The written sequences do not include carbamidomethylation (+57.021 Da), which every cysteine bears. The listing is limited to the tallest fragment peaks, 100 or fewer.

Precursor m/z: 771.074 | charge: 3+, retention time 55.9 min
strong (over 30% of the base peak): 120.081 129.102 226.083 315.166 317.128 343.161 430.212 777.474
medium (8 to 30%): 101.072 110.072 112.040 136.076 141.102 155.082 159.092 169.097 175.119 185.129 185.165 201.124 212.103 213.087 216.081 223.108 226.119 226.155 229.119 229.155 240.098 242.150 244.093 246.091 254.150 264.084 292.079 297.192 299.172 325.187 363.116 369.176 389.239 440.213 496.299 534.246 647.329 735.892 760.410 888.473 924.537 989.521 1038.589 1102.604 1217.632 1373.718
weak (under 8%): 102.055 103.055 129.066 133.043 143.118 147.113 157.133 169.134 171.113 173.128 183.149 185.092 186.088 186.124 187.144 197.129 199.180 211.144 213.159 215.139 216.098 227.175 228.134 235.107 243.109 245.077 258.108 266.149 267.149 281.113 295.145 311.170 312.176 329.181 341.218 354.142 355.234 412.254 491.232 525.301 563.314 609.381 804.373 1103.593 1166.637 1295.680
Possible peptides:
#1 CMALSQLLVEQNFPAIAIHR (99%)
Mods: only the fixed ones
Monoisotopic mass: 2310.1977 Da
Intensity explained: 27%
Bonds covered: 12 of 19
Order taken from the database: C1-M2, L4-L7, L8-V9, P14-A15, A17-I18
Interpreted peaks:
mz,ion
101.07,Q immonium
102.06,E immonium
110.07,H immonium
120.08,F immonium
133.04,a1
175.12,y1
264.08,a2
292.08,b2
311.17,LSQ-H2O internal
312.18,y2
329.18,LSQ internal
355.23,QLL internal
363.12,b3
389.24,y7(2+)
496.30,y4
609.38,y5
777.47,y7
804.37,b7
924.54,y8
1038.59,y9
1166.64,y10
1295.68,y11

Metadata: The biological source of the sample is Macrostomum lignano. Recorded for this sample: strain: DV1. Protein cleavage by trypsin. The instrument in this experiment was Q Exactive; ions were fragmented by HCD.